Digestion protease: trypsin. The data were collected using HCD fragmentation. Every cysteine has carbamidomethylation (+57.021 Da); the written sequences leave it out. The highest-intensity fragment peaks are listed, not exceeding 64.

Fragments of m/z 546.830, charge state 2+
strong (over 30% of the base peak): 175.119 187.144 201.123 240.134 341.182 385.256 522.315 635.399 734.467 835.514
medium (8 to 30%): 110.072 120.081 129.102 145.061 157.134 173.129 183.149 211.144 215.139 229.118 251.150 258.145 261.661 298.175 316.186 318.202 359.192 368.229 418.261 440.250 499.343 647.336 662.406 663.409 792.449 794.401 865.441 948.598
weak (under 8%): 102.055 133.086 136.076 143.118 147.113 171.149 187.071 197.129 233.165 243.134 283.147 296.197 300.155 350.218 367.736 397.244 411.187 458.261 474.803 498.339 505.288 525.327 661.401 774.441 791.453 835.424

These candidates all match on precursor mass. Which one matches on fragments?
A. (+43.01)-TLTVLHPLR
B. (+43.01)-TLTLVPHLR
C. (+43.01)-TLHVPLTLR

A. The matched b and y ions number 16 for A, 12 for B and 7 for C.

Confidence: 0.90
Annotation: H immonium (110.072) | b_1 (145.061) | int(TV-CO) (173.129) | y_1 (175.119) | int(PL-CO) (183.149) | int(LT-CO) (187.144) | int(LT-H2O) (197.129) | int(TV) (201.123) | int(PL) (211.144) | int(LT) (215.139) | b_2-H2O (240.134) | int(LH) (251.150) | b_2 (258.145) | y_4 2+ (261.661) | y_5 2+ (318.202) | b_3-H2O (341.182) | int(VLH) (350.218) | b_3 (359.192) | y_6 2+ (367.736) | y_3-NH3 (368.229) | y_3 (385.256) | y_7 2+ (418.261) | b_4-H2O (440.250) | b_4 (458.261) | y_8 2+ (474.803) | y_4-NH3 (505.288) | y_4 (522.315) | y_5 (635.399) | y_6 (734.467) | y_7 (835.514) | y_8 (948.598)